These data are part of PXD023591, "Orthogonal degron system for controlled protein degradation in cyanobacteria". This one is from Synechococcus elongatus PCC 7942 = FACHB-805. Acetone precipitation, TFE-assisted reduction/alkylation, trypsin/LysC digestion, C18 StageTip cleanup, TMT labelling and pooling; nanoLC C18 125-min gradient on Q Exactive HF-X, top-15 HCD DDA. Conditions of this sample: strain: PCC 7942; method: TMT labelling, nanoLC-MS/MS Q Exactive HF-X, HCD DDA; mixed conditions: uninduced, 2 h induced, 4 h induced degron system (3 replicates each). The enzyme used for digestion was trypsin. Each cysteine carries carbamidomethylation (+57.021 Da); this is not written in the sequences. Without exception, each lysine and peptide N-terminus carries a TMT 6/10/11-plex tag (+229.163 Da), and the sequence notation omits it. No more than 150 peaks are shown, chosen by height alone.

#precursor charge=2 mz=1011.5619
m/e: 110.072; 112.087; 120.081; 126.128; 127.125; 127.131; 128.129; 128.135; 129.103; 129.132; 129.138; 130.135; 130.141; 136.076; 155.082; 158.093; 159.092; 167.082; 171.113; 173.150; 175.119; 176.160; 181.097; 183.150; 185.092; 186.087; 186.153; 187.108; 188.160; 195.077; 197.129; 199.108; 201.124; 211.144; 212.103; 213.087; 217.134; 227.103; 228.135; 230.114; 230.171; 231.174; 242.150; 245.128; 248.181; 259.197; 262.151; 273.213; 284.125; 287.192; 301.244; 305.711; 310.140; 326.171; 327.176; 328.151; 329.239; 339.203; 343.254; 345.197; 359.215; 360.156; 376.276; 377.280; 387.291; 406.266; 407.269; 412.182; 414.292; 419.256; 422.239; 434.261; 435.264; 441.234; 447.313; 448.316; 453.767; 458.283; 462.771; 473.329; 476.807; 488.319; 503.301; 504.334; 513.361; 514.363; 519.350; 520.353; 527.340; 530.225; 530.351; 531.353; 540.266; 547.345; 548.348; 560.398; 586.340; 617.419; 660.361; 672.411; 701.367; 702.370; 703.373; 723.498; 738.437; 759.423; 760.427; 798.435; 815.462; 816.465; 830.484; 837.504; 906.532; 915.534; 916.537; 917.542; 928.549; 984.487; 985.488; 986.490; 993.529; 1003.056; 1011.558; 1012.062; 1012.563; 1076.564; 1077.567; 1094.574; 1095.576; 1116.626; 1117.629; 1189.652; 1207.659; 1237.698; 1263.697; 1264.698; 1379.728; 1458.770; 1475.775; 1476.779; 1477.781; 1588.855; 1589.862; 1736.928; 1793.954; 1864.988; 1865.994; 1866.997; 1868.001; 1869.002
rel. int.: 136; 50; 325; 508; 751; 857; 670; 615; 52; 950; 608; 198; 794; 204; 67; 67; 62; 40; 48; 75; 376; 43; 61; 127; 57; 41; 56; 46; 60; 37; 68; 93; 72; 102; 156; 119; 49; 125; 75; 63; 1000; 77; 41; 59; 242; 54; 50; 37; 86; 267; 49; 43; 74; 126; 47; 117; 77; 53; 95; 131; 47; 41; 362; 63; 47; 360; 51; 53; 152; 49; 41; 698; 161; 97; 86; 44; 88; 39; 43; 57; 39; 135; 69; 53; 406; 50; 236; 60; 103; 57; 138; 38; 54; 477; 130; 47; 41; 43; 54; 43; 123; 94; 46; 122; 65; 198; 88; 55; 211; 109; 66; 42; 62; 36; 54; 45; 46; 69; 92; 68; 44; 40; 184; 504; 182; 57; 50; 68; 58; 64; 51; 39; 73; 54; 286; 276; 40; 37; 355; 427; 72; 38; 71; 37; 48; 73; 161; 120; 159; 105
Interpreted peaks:
y1+: 175.119
y2+: 262.151
y4+: 488.319
y7+: 815.462
y8+: 928.549
y10+: 1116.626
y11+: 1263.697
y13+: 1475.775
y14+: 1588.855
b1+: 287.192
b2+: 434.261
b3+: 547.345
b5+: 759.423
b7+: 993.529
b8+: 1094.574
b9+: 1207.659
y1-NH3+: 158.093
y2-NH3+: 245.128
y7-NH3+: 798.435
b8-H2O+: 1076.564
b9-H2O+: 1189.652
a1+: 259.197
a2+: 406.266
a3+: 519.350
precursor-NH3++: 1003.056
precursor++: 1011.558
internal-PTE-H2O: 310.140
internal-LPD: 326.171
internal-PTE: 328.151
internal-PDF: 360.156
internal-IPTE: 441.234
imm R-NH3: 112.087
imm F: 120.081
intact tag: 230.171
reporter ion: 126.128
reporter ion: 127.125
reporter ion: 127.131
reporter ion: 128.129
reporter ion: 128.135
reporter ion: 129.132
reporter ion: 129.138
reporter ion: 130.135
reporter ion: 130.141
intact tag M+1: 231.174
internal-LPD M+1: 327.176
a2+ M+1: 407.269
b2+ M+1: 435.264
a3+ M+1: 520.353
b3+ M+1: 548.348
b5+ M+1: 760.427
y7+ M+1: 816.465
b8-H2O+ M+1: 1077.567
b8+ M+1: 1095.576
y10+ M+1: 1117.629
y11+ M+1: 1264.698
y13+ M+1: 1476.779
y13+ M+2: 1477.781
y14+ M+1: 1589.862
ID: GFLPDFSTIPTEILSR
Probability: 99%
Bonds covered: 11 of 15
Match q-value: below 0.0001